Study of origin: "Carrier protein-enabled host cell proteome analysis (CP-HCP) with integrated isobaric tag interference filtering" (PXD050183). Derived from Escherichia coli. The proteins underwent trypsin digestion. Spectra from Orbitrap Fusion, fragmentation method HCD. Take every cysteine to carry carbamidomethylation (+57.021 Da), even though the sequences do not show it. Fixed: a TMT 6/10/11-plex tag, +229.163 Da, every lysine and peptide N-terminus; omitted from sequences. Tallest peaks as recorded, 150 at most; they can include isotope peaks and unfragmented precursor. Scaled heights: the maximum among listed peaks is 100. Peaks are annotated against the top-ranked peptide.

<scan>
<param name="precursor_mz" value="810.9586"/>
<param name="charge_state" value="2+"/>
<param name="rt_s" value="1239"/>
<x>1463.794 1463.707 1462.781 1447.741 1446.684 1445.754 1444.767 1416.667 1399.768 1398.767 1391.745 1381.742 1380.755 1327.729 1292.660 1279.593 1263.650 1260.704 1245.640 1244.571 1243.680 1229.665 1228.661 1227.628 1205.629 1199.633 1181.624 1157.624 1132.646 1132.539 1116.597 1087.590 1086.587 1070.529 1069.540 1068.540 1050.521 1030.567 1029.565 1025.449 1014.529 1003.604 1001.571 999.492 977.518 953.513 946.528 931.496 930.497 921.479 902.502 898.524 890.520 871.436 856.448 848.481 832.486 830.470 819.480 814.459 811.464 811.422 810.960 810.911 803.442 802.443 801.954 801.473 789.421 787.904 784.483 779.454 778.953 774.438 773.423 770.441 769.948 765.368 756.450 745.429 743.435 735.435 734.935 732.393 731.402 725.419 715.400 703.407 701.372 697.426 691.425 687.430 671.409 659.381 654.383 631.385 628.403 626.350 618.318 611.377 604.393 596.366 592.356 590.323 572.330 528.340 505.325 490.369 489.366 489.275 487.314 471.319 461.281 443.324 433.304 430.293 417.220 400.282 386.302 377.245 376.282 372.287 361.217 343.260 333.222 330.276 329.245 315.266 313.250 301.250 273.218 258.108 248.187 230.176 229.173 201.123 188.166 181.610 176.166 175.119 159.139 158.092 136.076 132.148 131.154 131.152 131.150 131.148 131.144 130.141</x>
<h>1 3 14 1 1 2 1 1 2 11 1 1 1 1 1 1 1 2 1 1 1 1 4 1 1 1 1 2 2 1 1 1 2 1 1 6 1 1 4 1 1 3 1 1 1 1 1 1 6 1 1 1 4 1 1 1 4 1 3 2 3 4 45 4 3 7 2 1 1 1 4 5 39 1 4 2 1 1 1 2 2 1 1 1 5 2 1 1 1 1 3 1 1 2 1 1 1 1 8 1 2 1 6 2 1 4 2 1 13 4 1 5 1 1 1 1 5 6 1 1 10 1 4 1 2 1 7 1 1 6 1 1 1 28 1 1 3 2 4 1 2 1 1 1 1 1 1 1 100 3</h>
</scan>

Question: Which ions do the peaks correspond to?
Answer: y1+ +K (376.282), y2+ +Q(+0.98) (505.325), y3+ +S (592.356), y4+ +V (691.425), y5+ +Q (819.480), y6+ +A (890.520), y7+ +L (1003.604), y8+ +E (1132.646), y9+ +Q (1260.704), b1+ +M (361.217), b2+ +Q (489.275), b3+ +E (618.318), b4+ +L (731.402), b5+ +A (802.443), b6+ +Q (930.497), b7+ +V (1029.565), b8+ +S (1116.597), b9+ +Q(+0.98) (1245.640), y2-H2O+ (487.314), y5-H2O+ (801.473), y9-NH3+ (1243.680), b9-H2O+ (1227.628), a1+ (333.222), a2+ (461.281), a3+ (590.323), a4+ (703.407), a5+ (774.438), a6+ (902.502), a7+ (1001.571), precursor-H2O++ (801.954), precursor++ (810.960), reporter ion (130.141), reporter ion (131.144), reporter ion (131.148), reporter ion (131.150), reporter ion (131.152), b5+ isotope (803.442), precursor++ isotope (811.464), b6+ isotope (931.496), b7+ isotope (1030.567)

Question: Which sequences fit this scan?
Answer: MQELAQVSQ(+0.98)K
P(correct): 99%

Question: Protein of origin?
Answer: Chaperone protein DnaK (dnaK, P0A6Z0), residues 588 to 597.